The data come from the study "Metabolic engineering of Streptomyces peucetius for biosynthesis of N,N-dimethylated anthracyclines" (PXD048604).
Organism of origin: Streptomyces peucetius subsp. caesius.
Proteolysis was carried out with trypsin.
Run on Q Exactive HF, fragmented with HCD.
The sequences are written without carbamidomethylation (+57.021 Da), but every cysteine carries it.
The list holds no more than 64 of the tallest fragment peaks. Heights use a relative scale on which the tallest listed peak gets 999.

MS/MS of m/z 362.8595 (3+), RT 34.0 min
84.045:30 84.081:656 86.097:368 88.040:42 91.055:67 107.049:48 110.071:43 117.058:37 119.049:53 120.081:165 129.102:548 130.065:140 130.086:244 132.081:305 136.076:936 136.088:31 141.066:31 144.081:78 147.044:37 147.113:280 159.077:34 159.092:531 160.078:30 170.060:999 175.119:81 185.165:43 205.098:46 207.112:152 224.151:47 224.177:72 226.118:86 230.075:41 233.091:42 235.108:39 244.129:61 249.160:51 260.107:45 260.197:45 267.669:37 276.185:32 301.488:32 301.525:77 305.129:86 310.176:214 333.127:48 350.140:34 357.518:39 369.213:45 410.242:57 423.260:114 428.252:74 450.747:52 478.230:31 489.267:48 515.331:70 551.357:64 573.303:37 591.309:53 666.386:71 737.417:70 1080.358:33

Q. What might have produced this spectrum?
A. WYADKLYK, high

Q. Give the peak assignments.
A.
84.08  imm(K-NH3)
86.10  imm(L/I)
88.04  imm(D)
129.10  y1-H2O
130.09  y1-NH3
136.08  imm(Y)
147.11  y1
159.09  imm(W)
267.67  y4-NH3++
276.19  y4++
310.18  y2
369.21  y6++
423.26  y3
428.25  ADKL internal
450.75  y7++
478.23  YADK internal
551.36  y4
666.39  y5
737.42  y6

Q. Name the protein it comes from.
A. Small ribosomal subunit protein uS3 (rpsC, A0ABY6ID65), residues 22 to 29.